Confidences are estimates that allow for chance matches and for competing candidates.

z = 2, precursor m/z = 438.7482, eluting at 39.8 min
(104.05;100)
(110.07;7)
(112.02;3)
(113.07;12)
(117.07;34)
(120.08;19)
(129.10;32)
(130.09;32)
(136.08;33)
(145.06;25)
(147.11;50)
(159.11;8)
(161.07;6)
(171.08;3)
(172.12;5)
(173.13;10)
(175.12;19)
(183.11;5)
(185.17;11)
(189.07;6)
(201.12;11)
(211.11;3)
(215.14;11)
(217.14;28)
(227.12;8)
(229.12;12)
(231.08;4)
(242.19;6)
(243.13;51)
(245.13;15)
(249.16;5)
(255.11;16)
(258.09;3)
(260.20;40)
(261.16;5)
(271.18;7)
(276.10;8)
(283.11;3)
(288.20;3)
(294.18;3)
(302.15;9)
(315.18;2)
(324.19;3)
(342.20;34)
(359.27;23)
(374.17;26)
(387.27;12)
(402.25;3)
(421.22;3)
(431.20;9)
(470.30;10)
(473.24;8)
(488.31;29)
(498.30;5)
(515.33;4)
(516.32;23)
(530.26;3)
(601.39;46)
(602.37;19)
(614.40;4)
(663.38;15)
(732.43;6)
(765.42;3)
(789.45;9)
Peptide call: SGMLEVIK [99%]
Precursor error: +3.7 ppm
Bond coverage: 7 of 7
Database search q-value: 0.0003
Precursor neutral mass: 875.482 Da
Stretches of unproven order: none
Ion assignments:
  104.05 imm. M
  117.07 a2
  129.10 y1-H2O
  130.09 y1-NH3
  145.06 b2
  147.11 y1
  161.07 internal-GM-CO
  189.07 internal-GM
  201.12 internal-EV-CO
  211.11 internal-EV-H2O
  215.14 internal-LE-CO
  217.14 internal-ML-CO
  229.12 internal-EV
  242.19 y2-H2O
  243.13 internal-LE
  245.13 internal-ML
  258.09 b3-H2O
  260.20 y2
  276.10 b3
  302.15 internal-GML
  324.19 internal-LEV-H2O
  342.20 internal-LEV
  359.27 y3
  374.17 internal-MLE
  431.20 internal-GMLE
  470.30 y4-H2O
  473.24 internal-MLEV
  488.31 y4
  601.39 y5
  732.43 y6
  789.45 y7

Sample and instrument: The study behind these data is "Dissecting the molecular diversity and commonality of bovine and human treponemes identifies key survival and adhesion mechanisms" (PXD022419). Sample details: organism: Treponema pedis; material: cell pellet. Proteolytic enzyme: trypsin. Data were collected on Q Exactive.